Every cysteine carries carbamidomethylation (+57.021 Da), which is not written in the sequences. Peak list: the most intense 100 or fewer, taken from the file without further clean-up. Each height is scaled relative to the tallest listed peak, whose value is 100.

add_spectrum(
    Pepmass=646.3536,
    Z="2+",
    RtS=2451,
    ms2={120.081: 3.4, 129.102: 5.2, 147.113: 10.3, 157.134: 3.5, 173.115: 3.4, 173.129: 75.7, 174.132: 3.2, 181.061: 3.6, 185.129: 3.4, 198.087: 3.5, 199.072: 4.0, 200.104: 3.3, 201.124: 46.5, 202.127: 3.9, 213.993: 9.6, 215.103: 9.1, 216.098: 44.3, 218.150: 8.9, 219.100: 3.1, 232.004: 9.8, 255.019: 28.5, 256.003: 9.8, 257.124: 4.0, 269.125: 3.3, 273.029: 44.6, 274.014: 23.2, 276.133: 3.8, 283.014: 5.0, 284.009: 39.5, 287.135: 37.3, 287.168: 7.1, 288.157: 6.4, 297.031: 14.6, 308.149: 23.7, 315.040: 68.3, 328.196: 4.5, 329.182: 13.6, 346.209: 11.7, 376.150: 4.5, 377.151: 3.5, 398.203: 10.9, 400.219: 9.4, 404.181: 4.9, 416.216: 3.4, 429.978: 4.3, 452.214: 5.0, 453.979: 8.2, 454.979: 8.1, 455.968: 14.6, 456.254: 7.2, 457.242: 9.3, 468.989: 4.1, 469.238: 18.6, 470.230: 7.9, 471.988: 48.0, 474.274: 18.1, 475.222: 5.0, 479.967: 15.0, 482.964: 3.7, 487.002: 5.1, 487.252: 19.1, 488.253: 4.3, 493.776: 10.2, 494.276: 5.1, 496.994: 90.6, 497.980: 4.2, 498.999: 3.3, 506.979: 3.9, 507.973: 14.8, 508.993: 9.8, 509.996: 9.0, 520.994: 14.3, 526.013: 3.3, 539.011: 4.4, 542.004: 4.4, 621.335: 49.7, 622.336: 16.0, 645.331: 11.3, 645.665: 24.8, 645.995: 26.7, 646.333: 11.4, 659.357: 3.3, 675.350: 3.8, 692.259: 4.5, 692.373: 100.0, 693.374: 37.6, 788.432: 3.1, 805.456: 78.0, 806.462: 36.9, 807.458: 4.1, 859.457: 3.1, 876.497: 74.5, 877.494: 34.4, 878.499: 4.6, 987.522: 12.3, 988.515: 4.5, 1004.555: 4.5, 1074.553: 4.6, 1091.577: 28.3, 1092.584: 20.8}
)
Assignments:
- 147.113: y1 +K
- 218.150: y2 +A
- 346.209: y3 +Q
- 474.274: y4 +Q
- 621.335: y5 +F
- 692.373: y6 +A
- 805.456: y7 +I
- 876.497: y8 +A
- 1004.555: y9 +Q
- 1091.577: y10 +S
- 201.124: b2 +SL
- 288.157: b3 +S
- 416.216: b4 +Q
- 487.252: b5 +A
- 1074.553: b10
- 129.102: y1-H2O
- 328.196: y3-H2O
- 329.182: y3-NH3
- 456.254: y4-H2O
- 457.242: y4-NH3
- 675.350: y6-NH3
- 788.432: y7-NH3
- 987.522: y9-NH3
- 398.203: b4-H2O
- 469.238: b5-H2O
- 470.230: b5-NH3
- 173.129: a2
- 157.134: int(AI-CO)
- 185.129: int(AI)
- 198.087: int(SQ-H2O)
- 200.104: int(QA)
- 216.098: int(SQ)
- 257.124: int(QQ)
- 269.125: int(SQA-H2O)
- 276.133: int(FQ)
- 287.135: int(SQA)
- 400.219: int(LSQA)
- 120.081: immonium F
- 174.132: a2 13C
- 202.127: b2 13C
- 488.253: b5 13C
- 622.336: y5 13C
- 693.374: y6 13C
- 806.462: y7 13C
- 807.458: y7 13C2
- 877.494: y8 13C
- 878.499: y8 13C2
- 1092.584: y10 13C
Possible peptides:
1. SLSQAIAFQQAK: high, 99%
Modifications: none | Calculated monoisotopic mass: 1290.6932 Da | Precursor error: -0.4 ppm | Share of listed intensity explained: 57% | From protein: Zinc finger CCHC-type and RNA-binding motif-containing protein 1 (ZCRB1, Q8TBF4) | Taxon: Homo sapiens | Stretches of unproven order: S1-L2

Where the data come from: Organism(s): Homo sapiens. Fragmentation = HCD.